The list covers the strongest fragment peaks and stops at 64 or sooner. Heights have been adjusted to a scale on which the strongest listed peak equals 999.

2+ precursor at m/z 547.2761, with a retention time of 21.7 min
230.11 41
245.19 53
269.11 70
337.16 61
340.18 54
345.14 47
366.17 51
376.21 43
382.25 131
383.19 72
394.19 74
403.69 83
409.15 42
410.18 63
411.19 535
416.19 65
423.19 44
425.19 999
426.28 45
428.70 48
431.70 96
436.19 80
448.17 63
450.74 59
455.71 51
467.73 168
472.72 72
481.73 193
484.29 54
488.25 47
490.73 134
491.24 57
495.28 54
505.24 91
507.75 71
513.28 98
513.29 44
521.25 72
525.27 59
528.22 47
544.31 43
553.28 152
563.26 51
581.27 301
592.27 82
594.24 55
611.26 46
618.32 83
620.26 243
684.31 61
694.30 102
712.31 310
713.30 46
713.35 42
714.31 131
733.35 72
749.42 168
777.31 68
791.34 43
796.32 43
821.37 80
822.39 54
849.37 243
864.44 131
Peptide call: TQDHVMHLL
Estimated confidence: 0.99
Other contenders: none
Monoisotopic mass: 1092.5386 Da
Explained intensity: 51%
Cleavages seen: 6 of 8
Fragment annotation:
b7^2+ 425.19
b6 712.31
b5 581.27
b7 849.37
b8^2+ 481.73
y6 749.42
a5 553.28
y3 382.25
y7 864.44
b6-H2O 694.30
y4 513.28
internal HVMH 505.24
a7 821.37
b8-H2O^2+ 472.72
internal MH 269.11
b7-H2O^2+ 416.19
a6 684.31
y2 245.19
b5-H2O 563.26
b3 345.14
y8-NH3^2+ 488.25
b2 230.11

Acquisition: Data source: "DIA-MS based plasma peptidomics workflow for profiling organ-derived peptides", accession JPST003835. The sample comes from Mus musculus. Conditions of this sample: material: plasma; extract: endogenous peptide extract. The peptides were measured without protease digestion. What were the spectra measured on? timsTOF HT.